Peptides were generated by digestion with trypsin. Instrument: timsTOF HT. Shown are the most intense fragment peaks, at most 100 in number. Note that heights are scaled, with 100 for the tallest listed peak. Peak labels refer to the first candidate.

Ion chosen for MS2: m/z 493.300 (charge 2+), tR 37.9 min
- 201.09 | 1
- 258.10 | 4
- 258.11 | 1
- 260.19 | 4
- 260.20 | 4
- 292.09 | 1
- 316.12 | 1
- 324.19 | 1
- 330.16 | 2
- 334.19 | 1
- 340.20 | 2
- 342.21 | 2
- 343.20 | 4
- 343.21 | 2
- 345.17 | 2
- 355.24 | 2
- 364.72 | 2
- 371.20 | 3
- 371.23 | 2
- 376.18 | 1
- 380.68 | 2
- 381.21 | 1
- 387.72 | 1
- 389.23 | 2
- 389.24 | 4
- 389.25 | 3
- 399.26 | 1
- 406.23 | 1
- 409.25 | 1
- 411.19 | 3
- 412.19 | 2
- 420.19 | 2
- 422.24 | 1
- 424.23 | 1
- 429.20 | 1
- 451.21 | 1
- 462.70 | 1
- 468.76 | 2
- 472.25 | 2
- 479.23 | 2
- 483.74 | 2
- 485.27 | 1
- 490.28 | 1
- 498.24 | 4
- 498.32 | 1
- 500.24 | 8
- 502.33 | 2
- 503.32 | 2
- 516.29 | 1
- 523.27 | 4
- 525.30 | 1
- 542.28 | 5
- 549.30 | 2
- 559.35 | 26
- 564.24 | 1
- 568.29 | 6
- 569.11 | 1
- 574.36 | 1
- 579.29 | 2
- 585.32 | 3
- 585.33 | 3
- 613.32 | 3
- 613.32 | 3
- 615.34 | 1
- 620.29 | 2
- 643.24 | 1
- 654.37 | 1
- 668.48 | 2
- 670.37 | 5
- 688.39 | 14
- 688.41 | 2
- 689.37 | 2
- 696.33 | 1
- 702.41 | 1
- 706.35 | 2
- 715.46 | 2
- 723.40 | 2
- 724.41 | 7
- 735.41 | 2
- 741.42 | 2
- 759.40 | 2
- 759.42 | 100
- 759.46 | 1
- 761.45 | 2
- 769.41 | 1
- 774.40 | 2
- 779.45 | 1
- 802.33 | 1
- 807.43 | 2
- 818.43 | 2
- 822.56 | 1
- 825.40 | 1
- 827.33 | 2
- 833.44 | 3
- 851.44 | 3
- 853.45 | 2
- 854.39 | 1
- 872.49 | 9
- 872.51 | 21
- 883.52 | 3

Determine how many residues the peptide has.
The peptide is 9 residues long.

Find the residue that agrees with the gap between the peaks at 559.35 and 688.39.
It works out to 129.04, which fits glutamate (E) (residue mass 129.04).

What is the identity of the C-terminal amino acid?
K, that is, lysine.

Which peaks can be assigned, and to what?
- 759.42: y7
- 559.35: y5
- 872.51: y8
- 688.39: y6
- 670.37: y6-H2O
- 260.19: y2
- 389.24: y3
- 502.33: y4
- 741.42: y7-H2O
- 371.23: y3-H2O
- 409.25: b4-H2O
- 258.11: internal-AEG
- 429.20: internal-EGIE

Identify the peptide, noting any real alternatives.
LLAEGIELK
Probability: 0.99

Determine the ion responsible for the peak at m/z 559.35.
mz=559.35; ion=y5; description=the last 5 residues (GIELK), charge 1+